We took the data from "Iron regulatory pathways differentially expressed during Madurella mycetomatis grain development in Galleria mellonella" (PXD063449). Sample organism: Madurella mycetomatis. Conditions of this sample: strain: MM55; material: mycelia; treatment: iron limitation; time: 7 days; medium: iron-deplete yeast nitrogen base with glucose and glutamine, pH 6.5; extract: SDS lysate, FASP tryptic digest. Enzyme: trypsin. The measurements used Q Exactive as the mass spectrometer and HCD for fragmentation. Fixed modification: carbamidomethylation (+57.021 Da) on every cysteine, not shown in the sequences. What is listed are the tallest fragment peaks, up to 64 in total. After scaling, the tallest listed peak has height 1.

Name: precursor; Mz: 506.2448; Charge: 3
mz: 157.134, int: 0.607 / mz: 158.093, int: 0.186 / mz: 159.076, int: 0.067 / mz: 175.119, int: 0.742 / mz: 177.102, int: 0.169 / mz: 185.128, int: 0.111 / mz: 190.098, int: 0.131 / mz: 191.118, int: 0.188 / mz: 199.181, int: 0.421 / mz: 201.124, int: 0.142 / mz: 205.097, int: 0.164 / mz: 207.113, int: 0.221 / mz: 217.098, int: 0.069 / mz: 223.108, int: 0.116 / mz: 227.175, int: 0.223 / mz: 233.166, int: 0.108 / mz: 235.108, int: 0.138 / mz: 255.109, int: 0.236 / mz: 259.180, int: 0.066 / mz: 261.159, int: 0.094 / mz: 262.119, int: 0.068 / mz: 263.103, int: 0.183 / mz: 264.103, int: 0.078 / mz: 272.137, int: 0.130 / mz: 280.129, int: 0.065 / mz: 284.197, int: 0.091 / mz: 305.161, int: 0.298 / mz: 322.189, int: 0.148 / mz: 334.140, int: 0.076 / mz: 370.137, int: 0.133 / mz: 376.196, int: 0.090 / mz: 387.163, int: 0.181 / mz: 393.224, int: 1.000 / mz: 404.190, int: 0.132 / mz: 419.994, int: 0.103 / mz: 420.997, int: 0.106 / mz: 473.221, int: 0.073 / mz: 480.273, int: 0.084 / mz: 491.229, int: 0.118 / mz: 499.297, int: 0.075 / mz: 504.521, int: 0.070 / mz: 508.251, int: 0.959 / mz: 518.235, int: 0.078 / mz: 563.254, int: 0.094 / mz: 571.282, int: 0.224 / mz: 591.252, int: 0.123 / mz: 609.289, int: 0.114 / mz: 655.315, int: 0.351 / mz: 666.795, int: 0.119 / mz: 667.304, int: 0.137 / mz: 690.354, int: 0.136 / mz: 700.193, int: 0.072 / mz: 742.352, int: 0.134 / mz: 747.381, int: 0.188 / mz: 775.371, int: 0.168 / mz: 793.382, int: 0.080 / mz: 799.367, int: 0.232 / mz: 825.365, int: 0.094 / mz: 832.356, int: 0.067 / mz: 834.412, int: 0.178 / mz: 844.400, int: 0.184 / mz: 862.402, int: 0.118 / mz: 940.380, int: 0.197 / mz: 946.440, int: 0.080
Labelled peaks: y1 175.12 | y2 322.19 | y3 393.22 | y4 508.25 | y5 655.32 | y6 742.35 | y7 799.37 | y8 946.44 | y10++ 609.29 | y11++ 666.80 | b2 185.13 | b5 571.28 | b7 775.37 | b8 862.40 | y1-NH3 158.09 | y2-NH3 305.16 | y3-NH3 376.20 | y4-NH3 491.23 | b8-H2O 844.40 | a2 157.13 | a7 747.38 | a8 834.41 | internal FG-CO 177.10 | internal FG 205.10 | internal SF-CO 207.11 | internal SF-H2O 217.10 | internal SF 235.11 | internal DF 263.10 | internal DR 272.14 | internal FDA 334.14 | internal DRD 387.16
Sequences that fit:
#1 AIDRDFGSFDAFR	99%
Modifications: none
Precursor mass error: +1.3 ppm
Share of listed intensity explained: 66%
Measured neutral mass: 1515.713 Da
Stretches of unproven order: A1-I2, R4-D5